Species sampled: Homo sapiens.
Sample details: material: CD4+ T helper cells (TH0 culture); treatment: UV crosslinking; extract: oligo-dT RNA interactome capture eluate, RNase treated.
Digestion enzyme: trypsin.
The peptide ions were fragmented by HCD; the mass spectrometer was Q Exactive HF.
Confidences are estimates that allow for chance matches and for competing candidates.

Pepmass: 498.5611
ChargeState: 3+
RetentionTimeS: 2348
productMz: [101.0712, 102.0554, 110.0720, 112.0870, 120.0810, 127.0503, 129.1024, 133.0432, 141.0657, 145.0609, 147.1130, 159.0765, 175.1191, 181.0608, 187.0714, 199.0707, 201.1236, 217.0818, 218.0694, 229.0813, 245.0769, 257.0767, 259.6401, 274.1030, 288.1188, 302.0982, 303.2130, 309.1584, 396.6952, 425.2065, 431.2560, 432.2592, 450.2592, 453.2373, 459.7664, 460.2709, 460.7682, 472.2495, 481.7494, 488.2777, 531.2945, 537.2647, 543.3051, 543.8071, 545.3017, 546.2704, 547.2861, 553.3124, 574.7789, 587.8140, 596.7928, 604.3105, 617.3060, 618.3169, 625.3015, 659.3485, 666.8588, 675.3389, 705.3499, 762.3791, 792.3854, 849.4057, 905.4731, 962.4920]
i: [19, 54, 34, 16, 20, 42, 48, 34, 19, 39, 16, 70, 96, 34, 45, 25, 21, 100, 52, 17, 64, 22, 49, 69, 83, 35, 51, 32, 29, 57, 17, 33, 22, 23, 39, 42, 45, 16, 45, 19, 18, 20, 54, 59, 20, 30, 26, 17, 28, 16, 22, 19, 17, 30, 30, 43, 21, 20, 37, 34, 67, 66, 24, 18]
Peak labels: y1 +R 175.1191, y2 +K 303.2130, y3 +E 432.2592, y4 +D 547.2861, y5 +A 618.3169, y6 +S 705.3499, y7 +S 792.3854, y7^2 396.6952, y8 +L 905.4731, y8^2 453.2373, y9^2 +E[Carbamidomethyl] 546.2704, y10^2 +G 574.7789, y11^2 +T 625.3015, b2 +DE 245.0769, y9-H2O^2 537.2647, a2 217.0818, internal-SAD 274.1030, internal-ETG 288.1188, imm. E 102.0554, imm. R-NH3 112.0870
Interpretation: DETGE[Carbamidomethyl]LSSADEKR [unlikely, 30%]; alternatively DETGELSSAD[Carbamidomethyl]EKR [unlikely, 15%]; alternatively [Carbamidomethyl]-DETGELSSADEKR [unlikely, 10%]; alternatively DE[Carbamidomethyl]TGELSSADEKR [unlikely, 5%]
These differ only in where the modification sits.
Neutral mass: 1492.661 Da